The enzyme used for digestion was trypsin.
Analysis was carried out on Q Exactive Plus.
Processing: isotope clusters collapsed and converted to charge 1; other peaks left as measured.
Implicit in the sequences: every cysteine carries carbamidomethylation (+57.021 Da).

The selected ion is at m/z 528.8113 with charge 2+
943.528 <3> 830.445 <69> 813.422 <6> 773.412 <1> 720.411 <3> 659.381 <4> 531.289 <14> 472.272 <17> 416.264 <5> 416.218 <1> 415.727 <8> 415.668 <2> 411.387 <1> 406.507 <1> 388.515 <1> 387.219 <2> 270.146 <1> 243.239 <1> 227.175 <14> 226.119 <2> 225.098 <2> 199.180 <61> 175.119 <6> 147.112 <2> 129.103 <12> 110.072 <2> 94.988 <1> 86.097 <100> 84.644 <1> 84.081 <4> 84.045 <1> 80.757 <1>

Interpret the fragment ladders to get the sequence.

The precursor sits at m/z 528.8113 with charge 2+, so the neutral mass is 1055.608 Da.

With water plus a proton (19.018) as the starting point, the y ladder from the C-terminus reads:
y1 175.119: +156.101 = R
y3 416.264: +241.145 = a gap consistent with L/I + Q
y4 531.289: +115.025 = D
y5 659.381: +128.092 = K
y6 773.412: +114.031 = N
y7 830.445: +57.033 = G
y8 943.528: +113.083 = L/I
From: last y ion; to: whole peptide (MH+); difference: 113.09 = L/I

These steps get as far as LLGNKD{241.145}R, leaving the gaps open. L = Leu or Ile.

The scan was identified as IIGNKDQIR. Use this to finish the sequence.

QI accounts for the 241.145 gap (calc. 241.143).
Its calculated mass is 1055.609 Da, and the precursor gives 1055.608.

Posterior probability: 99%
Assigned peaks: y1 at 175.12; y3 at 416.26; y4 at 531.29; y5 at 659.38; y6 at 773.41; y6^2 at 387.22; y7 at 830.45; y7^2 at 415.73; y8 at 943.53; y8^2 at 472.27; b2 at 227.18; y7-17 at 813.42; a2 at 199.18; Q-17 immonium at 84.05; K-17 immonium at 84.08; L/I immonium at 86.10